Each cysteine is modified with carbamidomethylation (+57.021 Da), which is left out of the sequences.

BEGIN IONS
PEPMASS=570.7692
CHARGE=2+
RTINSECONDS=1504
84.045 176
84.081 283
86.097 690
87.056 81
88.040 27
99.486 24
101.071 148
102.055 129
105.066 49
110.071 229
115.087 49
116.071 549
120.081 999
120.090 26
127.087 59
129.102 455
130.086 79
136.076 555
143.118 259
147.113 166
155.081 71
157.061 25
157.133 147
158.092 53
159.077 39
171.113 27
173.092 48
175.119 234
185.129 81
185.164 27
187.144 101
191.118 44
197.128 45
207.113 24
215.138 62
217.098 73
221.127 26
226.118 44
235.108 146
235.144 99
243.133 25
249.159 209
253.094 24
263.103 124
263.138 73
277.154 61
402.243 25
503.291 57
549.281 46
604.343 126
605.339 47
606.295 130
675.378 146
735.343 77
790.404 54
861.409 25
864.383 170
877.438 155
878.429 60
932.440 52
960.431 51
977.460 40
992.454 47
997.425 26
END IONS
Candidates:
1. YLEEGPNYR - 0.95
Modified residues: none
Bond coverage: 6 of 8
Source protein: Uncharacterized protein (PTTT1_LOCUS7365, A0A8J9WZM7)
Protein positions: 407-415
Neutral mass: 1139.524 Da
Residues the ladder does not order: P6-Y8
Fragment ions:
84.05: E-H2O immonium
86.10: L/I immonium
87.06: N immonium
102.06: E immonium
136.08: Y immonium
158.09: y1-NH3
175.12: y1
249.16: a2
277.15: b2
549.28: y4
606.30: y5
735.34: y6
864.38: y7
960.43: y8-NH3
977.46: y8
Likely co-fragmented peptide: FDSDATTLNR/2 at m/z 570.27, with b2 263.10, y3 402.24, y4 503.29, y5 604.34, y6 675.38, y7 790.40, y8 877.44

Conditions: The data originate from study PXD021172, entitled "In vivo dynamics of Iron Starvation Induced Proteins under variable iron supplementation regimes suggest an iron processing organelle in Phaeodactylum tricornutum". Species sampled: Phaeodactylum tricornutum. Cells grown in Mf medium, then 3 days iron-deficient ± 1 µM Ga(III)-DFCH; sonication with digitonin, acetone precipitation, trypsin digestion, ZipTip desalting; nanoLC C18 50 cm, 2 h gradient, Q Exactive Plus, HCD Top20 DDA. The sample: material: cells. Digest: trypsin. The mass spectrometer was Q Exactive Plus.